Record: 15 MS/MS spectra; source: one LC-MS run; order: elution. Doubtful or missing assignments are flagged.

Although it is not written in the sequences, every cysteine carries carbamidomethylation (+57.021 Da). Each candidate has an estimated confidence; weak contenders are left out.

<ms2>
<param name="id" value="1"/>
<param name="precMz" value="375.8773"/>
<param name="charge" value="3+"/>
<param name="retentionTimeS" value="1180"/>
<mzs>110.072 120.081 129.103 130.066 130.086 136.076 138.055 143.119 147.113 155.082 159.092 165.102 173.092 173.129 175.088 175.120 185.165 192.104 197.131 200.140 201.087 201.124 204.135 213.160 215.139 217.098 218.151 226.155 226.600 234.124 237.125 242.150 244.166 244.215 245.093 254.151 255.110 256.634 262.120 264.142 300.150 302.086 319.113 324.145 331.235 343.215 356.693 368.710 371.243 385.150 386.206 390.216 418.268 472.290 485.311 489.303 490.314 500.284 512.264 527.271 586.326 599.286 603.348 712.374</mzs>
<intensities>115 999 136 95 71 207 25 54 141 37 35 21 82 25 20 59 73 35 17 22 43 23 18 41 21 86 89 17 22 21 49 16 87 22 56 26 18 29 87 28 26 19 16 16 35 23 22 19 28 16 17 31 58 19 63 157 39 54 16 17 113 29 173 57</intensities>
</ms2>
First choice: RTLEVHWGK
Assignment confidence: 0.90
Interpreted peaks: 110.072 -> H immonium | 129.103 -> y1-H2O | 130.086 -> y1-NH3 | 147.113 -> y1 | 159.092 -> W immonium | 204.135 -> y2 | 264.142 -> y4²⁺ | 368.710 -> b6²⁺ | 371.243 -> b3 | 390.216 -> y3 | 472.290 -> a4 | 500.284 -> b4 | 527.271 -> y4

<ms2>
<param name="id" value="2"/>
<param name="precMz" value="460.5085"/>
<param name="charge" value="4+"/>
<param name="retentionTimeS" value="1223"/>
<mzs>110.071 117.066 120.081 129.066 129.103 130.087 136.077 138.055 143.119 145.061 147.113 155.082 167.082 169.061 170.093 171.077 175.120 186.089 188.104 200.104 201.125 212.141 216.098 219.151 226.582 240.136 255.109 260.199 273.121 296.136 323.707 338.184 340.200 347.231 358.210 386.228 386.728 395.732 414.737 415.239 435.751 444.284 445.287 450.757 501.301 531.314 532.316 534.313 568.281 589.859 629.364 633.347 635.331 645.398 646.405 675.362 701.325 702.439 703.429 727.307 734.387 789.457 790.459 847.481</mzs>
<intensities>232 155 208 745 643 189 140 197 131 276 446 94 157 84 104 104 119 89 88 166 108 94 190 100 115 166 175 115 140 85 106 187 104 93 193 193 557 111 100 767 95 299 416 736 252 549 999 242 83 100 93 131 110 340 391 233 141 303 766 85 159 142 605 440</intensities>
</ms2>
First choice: ISHHLSPPPPIHLEHK
Assignment confidence: 0.90
Interpreted peaks: 110.071 -> H immonium | 129.103 -> y1-H2O | 130.087 -> y1-NH3 | 147.113 -> y1 | 201.125 -> b2 | 338.184 -> b3 | 534.313 -> y9²⁺ | 675.362 -> b6

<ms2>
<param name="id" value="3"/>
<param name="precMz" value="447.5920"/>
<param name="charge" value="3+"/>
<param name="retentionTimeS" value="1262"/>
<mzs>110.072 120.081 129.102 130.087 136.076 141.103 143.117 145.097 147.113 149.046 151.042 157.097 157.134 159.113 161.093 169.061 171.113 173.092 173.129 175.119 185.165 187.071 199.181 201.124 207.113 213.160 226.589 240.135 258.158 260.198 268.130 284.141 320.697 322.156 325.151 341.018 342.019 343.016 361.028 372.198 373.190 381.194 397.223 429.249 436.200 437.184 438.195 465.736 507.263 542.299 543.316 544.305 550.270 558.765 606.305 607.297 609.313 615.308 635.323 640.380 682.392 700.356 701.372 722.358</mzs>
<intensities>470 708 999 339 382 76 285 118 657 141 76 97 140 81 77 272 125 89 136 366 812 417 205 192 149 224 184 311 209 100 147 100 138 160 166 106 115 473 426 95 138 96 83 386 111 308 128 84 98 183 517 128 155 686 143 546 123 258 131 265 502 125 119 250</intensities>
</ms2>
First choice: KKVEESPPWLK
Assignment confidence: 0.90
Interpreted peaks: 129.102 -> b2²⁺ | 130.087 -> y1-NH3 | 147.113 -> y1 | 260.198 -> y2 | 320.697 -> y5²⁺ | 429.249 -> y3-NH3 | 640.380 -> y5 | 701.372 -> b6

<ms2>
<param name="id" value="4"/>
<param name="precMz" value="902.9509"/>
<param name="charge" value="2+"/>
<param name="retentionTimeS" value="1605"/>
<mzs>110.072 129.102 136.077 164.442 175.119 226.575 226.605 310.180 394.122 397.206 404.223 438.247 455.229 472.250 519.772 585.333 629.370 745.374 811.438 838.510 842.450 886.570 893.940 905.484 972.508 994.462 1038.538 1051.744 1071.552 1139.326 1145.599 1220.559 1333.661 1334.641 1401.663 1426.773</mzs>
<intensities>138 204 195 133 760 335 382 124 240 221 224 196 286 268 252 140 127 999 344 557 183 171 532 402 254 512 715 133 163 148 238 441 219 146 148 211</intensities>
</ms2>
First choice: LSDRLPEPYSNESAAR
Assignment confidence: 0.90
Interpreted peaks: 136.077 -> Y immonium | 175.119 -> y1 | 404.223 -> y4 | 455.229 -> b4-NH3 | 472.250 -> b4 | 585.333 -> b5 | 745.374 -> y13²⁺ | 811.438 -> b7 | 893.940 -> precursor-H2O²⁺ | 994.462 -> y9 | 1071.552 -> b9 | 1220.559 -> y11 | 1333.661 -> y12 | 1401.663 -> b12

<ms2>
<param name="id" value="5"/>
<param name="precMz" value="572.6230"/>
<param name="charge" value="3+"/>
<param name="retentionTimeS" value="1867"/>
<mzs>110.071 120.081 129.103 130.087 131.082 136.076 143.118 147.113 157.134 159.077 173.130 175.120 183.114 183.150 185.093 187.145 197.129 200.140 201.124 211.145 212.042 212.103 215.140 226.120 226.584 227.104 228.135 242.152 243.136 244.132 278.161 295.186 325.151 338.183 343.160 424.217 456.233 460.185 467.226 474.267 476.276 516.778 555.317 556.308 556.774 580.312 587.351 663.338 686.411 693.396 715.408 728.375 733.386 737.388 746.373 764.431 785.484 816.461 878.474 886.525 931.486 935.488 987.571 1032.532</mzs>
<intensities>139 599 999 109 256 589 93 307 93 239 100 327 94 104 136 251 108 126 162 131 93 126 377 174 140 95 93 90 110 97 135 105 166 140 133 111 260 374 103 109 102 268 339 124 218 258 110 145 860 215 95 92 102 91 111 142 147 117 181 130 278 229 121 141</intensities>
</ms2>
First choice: DKFSAATEEVKESFK
Assignment confidence: 0.60
Competing matches: another sequence or form, probability 0.40
Interpreted peaks: 120.081 -> F immonium | 129.103 -> y1-H2O | 130.087 -> y1-NH3 | 147.113 -> y1 | 226.120 -> b2-H2O | 227.104 -> b2-NH3 | 244.132 -> b2 | 663.338 -> y12²⁺

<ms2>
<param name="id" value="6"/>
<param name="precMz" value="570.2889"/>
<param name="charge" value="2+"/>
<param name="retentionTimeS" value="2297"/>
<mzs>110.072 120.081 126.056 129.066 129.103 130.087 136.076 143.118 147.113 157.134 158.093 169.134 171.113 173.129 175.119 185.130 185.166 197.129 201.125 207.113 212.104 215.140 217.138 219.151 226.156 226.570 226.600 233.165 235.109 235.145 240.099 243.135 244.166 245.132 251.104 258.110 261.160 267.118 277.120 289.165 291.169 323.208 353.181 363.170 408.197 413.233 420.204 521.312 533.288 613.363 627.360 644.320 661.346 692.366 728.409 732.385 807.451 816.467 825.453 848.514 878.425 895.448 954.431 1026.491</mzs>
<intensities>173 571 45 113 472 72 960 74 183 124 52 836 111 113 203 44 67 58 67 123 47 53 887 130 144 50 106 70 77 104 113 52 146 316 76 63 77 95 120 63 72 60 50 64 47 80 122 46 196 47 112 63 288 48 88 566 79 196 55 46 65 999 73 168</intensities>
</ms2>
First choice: LMYAQLMNR
Assignment confidence: 0.99
Interpreted peaks: 136.076 -> Y immonium | 158.093 -> y1-NH3 | 175.119 -> y1 | 207.113 -> internal-YA-CO | 217.138 -> a2 | 235.109 -> internal-YA | 245.132 -> b2 | 289.165 -> y2 | 363.170 -> internal-YAQ | 408.197 -> b3 | 420.204 -> y3 | 533.288 -> y4 | 644.320 -> y5-NH3 | 661.346 -> y5 | 732.385 -> y6 | 878.425 -> y7-NH3 | 895.448 -> y7 | 1026.491 -> y8

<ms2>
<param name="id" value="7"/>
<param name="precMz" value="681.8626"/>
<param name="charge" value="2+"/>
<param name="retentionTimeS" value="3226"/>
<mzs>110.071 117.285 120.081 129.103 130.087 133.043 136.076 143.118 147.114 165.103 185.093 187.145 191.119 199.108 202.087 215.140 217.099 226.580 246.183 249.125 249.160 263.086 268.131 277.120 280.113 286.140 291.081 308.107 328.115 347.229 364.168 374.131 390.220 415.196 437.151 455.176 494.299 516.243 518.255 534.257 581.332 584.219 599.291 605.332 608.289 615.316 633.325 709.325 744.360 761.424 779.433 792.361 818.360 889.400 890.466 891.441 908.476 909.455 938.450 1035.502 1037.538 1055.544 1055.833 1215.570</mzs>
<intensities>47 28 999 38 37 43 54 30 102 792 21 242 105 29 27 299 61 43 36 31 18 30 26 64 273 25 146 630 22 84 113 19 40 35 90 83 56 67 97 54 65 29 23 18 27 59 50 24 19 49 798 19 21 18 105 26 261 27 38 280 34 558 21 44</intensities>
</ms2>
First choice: TLIPDDEFTLAK
Assignment confidence: 0.90
Interpreted peaks: 120.081 -> F immonium | 129.103 -> y1-H2O | 130.087 -> y1-NH3 | 147.114 -> y1 | 187.145 -> a2 | 215.140 -> b2 | 328.115 -> internal-PDD | 518.255 -> y9²⁺ | 938.450 -> y8 | 1035.502 -> y9
Looks chimeric with: FCFEPTSFTVK (2+, m/z 681.83): 246.183 -> y2 | 308.107 -> b2 | 347.229 -> y3 | 455.176 -> b3 | 494.299 -> y4 | 581.332 -> y5 | 584.219 -> b4 | 779.433 -> y7 | 908.476 -> y8 | 1055.544 -> y9 | 1215.570 -> y10

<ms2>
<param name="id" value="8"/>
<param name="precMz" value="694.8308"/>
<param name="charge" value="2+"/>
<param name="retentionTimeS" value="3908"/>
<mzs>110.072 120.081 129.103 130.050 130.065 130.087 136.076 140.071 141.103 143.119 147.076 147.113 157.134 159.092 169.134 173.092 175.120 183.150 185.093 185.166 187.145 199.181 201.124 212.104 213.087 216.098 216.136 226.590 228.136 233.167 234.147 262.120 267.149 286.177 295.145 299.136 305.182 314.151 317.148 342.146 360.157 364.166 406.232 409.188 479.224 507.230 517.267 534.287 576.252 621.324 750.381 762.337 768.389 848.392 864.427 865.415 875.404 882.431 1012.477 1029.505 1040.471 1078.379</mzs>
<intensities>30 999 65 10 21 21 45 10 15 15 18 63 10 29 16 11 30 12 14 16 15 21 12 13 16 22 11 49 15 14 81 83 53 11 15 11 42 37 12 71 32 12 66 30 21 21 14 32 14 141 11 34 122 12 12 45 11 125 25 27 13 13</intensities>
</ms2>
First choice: [-17.0265]-QTFFNFSQTASK
Assignment confidence: 0.99
Interpreted peaks: 120.081 -> F immonium | 129.103 -> y1-H2O | 130.087 -> y1-NH3 | 147.113 -> y1 | 173.092 -> internal-TA | 185.093 -> a2 | 213.087 -> b2 | 216.098 -> internal-SQ | 216.136 -> y2-H2O | 234.147 -> y2 | 262.120 -> internal-FN | 267.149 -> internal-FF-CO | 295.145 -> internal-FF | 299.136 -> internal-SQT-H2O | 305.182 -> y3 | 317.148 -> internal-SQT | 342.146 -> b3-H2O | 360.157 -> b3 | 406.232 -> y4 | 409.188 -> internal-FFN | 507.230 -> b4 | 517.267 -> y5-NH3 | 534.287 -> y5 | 621.324 -> y6 | 750.381 -> y7-H2O | 768.389 -> y7 | 864.427 -> y8-H2O | 865.415 -> y8-NH3 | 882.431 -> y8 | 1012.477 -> y9-NH3 | 1029.505 -> y9

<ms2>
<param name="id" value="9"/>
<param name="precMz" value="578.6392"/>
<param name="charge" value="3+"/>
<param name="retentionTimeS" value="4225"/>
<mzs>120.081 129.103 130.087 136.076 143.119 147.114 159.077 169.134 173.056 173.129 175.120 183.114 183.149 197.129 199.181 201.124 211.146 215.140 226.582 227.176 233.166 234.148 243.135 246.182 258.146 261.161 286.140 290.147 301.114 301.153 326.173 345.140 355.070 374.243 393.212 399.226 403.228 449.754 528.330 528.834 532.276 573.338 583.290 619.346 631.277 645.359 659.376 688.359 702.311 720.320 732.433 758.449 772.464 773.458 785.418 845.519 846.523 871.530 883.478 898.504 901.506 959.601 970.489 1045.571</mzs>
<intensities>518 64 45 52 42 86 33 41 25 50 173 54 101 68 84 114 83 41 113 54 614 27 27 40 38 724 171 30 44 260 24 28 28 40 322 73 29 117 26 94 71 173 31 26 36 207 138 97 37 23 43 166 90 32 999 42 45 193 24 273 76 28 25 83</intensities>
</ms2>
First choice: EVFSDAAIELGNELVK
Assignment confidence: 0.90
Interpreted peaks: 120.081 -> F immonium | 129.103 -> y1-H2O | 130.087 -> y1-NH3 | 147.114 -> y1 | 201.124 -> a2 | 246.182 -> y2 | 631.277 -> b6-H2O | 659.376 -> y6 | 702.311 -> b7-H2O | 720.320 -> b7 | 772.464 -> y7 | 883.478 -> y8-H2O | 901.506 -> y8

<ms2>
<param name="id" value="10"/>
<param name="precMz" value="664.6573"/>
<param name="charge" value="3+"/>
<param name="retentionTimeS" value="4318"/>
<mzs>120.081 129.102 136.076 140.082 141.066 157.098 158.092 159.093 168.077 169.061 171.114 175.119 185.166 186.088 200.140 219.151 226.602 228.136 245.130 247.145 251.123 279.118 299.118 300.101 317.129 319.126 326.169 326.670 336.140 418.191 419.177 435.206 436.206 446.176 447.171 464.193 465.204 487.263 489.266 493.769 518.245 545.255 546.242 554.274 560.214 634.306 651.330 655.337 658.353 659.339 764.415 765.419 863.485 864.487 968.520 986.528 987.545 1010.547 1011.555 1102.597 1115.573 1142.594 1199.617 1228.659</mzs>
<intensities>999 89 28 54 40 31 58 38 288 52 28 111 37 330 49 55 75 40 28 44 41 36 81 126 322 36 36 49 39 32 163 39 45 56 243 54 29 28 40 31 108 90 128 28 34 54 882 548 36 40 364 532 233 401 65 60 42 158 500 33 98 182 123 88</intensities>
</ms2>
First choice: ACADAAIEGFPTWIINDK
Assignment confidence: 0.60
Competing matches: another sequence or form, probability 0.40
Interpreted peaks: 120.081 -> F immonium | 129.102 -> y1-H2O | 159.093 -> W immonium | 489.266 -> y4 | 493.769 -> y8²⁺ | 560.214 -> b6 | 651.330 -> y11-H2O²⁺ | 968.520 -> y8-H2O | 986.528 -> y8 | 1115.573 -> y9-H2O
Looks chimeric with: QGMFVIPFMTR (2+, m/z 663.84): 175.119 -> y1 | 186.088 -> b2 | 317.129 -> b3 | 464.193 -> b4 | 554.274 -> y4 | 764.415 -> y6 | 863.485 -> y7 | 1010.547 -> y8

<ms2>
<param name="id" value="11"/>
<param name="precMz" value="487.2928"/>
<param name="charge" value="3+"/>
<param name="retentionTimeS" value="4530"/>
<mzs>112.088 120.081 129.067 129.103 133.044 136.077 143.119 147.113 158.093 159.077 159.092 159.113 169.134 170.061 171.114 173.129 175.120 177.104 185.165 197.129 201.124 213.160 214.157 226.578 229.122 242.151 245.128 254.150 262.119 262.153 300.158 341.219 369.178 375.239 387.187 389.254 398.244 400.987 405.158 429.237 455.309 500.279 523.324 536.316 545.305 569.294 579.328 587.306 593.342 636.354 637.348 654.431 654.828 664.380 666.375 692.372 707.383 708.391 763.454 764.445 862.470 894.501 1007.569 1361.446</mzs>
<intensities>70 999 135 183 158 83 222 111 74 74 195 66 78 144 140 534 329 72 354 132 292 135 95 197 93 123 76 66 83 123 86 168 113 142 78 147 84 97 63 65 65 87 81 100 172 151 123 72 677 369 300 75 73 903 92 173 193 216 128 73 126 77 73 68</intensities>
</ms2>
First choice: VIQLLSVAGGFLSR
Assignment confidence: 0.99
Interpreted peaks: 112.088 -> R-NH3 immonium | 120.081 -> F immonium | 158.093 -> y1-NH3 | 175.120 -> y1 | 185.165 -> a2 | 213.160 -> b2 | 245.128 -> y2-NH3 | 262.119 -> internal-GGF | 262.153 -> y2 | 341.219 -> b3 | 375.239 -> y3 | 579.328 -> y5 | 636.354 -> y6 | 654.431 -> b6 | 707.383 -> y7

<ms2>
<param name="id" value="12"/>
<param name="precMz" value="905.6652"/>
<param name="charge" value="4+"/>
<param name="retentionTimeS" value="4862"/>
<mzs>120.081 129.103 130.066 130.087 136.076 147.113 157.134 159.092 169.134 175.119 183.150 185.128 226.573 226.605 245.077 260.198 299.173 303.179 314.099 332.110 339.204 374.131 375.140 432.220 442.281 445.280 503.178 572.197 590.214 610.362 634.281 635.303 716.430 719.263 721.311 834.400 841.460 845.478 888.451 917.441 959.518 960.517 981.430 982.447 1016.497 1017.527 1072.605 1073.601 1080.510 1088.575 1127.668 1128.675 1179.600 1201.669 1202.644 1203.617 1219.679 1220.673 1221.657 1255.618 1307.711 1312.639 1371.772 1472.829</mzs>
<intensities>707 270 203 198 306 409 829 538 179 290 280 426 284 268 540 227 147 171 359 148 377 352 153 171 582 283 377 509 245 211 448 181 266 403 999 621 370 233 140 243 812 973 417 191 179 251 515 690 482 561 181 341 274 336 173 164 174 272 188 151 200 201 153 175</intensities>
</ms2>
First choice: AIMSNEEFDNLKEELMWEGSSVVM[+15.9949]LSSDEQR
Assignment confidence: 0.90
Interpreted peaks: 120.081 -> F immonium | 157.134 -> a2 | 159.092 -> W immonium | 175.119 -> y1 | 185.128 -> b2 | 303.179 -> y2 | 314.099 -> internal-SDE-H2O | 332.110 -> internal-SDE | 432.220 -> y3 | 634.281 -> y5 | 721.311 -> y6 | 834.400 -> y7 | 981.430 -> y8 | 1016.497 -> y9-CH4SO

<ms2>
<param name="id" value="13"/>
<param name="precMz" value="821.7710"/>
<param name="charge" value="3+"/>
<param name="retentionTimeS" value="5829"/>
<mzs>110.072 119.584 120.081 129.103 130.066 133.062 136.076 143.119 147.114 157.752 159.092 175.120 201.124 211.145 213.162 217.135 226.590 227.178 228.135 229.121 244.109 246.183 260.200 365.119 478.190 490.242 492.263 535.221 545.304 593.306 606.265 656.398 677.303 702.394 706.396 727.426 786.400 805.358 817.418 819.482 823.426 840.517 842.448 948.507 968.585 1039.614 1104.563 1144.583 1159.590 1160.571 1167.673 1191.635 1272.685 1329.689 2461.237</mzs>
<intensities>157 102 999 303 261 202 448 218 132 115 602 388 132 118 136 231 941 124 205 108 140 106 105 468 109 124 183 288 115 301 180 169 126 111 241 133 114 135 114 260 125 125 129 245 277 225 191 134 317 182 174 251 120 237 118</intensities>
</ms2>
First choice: RGFELVDLDGGIGWELLTSMVR
Assignment confidence: 0.99
Interpreted peaks: 120.081 -> F immonium | 159.092 -> W immonium | 175.120 -> y1 | 228.135 -> internal-GGI | 490.242 -> b4 | 492.263 -> y4 | 593.306 -> y5 | 702.394 -> b6 | 706.396 -> y6 | 817.418 -> b7 | 819.482 -> y7 | 948.507 -> y8 | 1159.590 -> b11 | 1191.635 -> y10 | 1272.685 -> b12 | 1329.689 -> b13

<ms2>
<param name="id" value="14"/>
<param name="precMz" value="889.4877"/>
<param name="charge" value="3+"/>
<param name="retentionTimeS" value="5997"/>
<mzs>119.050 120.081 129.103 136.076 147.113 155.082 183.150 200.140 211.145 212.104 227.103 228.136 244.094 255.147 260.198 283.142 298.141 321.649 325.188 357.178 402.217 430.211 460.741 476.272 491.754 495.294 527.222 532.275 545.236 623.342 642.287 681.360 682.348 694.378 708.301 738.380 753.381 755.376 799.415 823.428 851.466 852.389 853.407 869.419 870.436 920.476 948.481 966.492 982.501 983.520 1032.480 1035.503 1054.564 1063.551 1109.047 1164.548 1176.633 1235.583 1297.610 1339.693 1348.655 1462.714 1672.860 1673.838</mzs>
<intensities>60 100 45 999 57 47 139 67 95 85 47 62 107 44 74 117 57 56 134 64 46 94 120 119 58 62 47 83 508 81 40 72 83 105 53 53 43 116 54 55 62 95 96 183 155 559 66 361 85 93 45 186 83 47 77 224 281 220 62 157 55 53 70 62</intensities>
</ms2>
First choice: DQLLGFDSDKVAPLLALANYIAYR
Assignment confidence: 0.90
Interpreted peaks: 120.081 -> F immonium | 136.076 -> Y immonium | 244.094 -> b2 | 357.178 -> b3 | 799.415 -> y6 | 853.407 -> y7-NH3 | 870.436 -> y7 | 966.492 -> y8-NH3 | 983.520 -> y8 | 1054.564 -> y9

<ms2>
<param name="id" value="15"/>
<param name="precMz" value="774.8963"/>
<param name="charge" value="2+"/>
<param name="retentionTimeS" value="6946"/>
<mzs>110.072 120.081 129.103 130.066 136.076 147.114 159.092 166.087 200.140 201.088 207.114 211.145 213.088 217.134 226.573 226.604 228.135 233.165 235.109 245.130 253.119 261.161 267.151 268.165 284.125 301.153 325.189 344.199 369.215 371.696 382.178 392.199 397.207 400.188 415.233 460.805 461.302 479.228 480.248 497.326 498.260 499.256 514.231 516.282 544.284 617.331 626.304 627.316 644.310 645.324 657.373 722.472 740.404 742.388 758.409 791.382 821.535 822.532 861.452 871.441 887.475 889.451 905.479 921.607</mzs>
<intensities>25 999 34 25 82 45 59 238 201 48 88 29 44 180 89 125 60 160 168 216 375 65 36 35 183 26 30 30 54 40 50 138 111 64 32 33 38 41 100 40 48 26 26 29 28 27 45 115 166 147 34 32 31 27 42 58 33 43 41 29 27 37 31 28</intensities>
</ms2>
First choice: LFPDALTFPFFSF
Assignment confidence: 0.98
Interpreted peaks: 120.081 -> F immonium | 166.087 -> y1 | 213.088 -> internal-PD | 217.134 -> internal-FP-CO | 233.165 -> a2 | 235.109 -> y2-H2O | 245.130 -> internal-FP | 253.119 -> y2 | 261.161 -> b2 | 284.125 -> internal-PDA | 382.178 -> y3-H2O | 392.199 -> internal-FPF | 397.207 -> internal-PDAL | 400.188 -> y3 | 479.228 -> internal-PFFS | 498.260 -> internal-PDALT | 516.282 -> a5 | 544.284 -> b5 | 626.304 -> y5-H2O | 644.310 -> y5 | 645.324 -> internal-PDALTF | 740.404 -> b7-H2O | 758.409 -> b7 | 791.382 -> y6 | 887.475 -> b8-H2O | 905.479 -> b8

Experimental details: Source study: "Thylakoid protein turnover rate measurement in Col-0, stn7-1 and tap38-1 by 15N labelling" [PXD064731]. Species sampled: Arabidopsis thaliana. Sample details: strain: Col-0; genotype: wild type; treatment: 15N metabolic labelling. Enzyme: trypsin. Mass spectrometer Orbitrap Exploris 240, fragmentation HCD.